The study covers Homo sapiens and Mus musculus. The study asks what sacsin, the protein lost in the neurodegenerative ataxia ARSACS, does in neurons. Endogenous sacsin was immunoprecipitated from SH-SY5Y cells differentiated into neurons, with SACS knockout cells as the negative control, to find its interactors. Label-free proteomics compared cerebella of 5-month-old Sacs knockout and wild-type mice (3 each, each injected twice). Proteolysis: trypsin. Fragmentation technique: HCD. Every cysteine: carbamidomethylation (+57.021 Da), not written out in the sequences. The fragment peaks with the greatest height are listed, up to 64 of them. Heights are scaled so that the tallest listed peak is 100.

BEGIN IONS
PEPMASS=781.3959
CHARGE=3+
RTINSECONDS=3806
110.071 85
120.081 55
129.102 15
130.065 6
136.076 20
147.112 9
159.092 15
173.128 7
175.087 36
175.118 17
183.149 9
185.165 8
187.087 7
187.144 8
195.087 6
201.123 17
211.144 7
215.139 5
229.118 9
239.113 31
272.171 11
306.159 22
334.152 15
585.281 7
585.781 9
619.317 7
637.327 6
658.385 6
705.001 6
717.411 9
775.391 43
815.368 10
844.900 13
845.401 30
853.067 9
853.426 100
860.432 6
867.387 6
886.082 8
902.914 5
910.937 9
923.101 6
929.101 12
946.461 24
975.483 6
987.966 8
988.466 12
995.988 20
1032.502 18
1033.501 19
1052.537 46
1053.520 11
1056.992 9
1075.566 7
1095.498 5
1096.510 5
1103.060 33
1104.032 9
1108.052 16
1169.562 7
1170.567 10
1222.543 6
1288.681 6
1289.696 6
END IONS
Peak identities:
853.426	y13^2+
110.071	imm H
1052.537	y17^2+
775.391	p-H2O^3+
1103.060	y18^2+
239.113	b2
946.461	y15^2+
136.076	imm Y
995.988	y16^2+
175.118	y1
159.092	imm W
844.900	y13-NH3^2+
910.937	y14^2+
187.144	TL-CO internal
619.317	b6-H2O
637.327	b6
215.139	TL internal
Potential peptides:
#1 HTLVADPYEEAWNQMLLRR, fairly high
Mods: none; Elemental formula: C104H160N30O30S; Theoretical neutral mass: 2341.1637 Da; Error: +0.9 ppm; Share of listed intensity explained: 48%; Bond coverage: 7 of 18; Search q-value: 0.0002; Measured neutral mass: 2341.166 Da; Order not shown by the fragments: P7-R18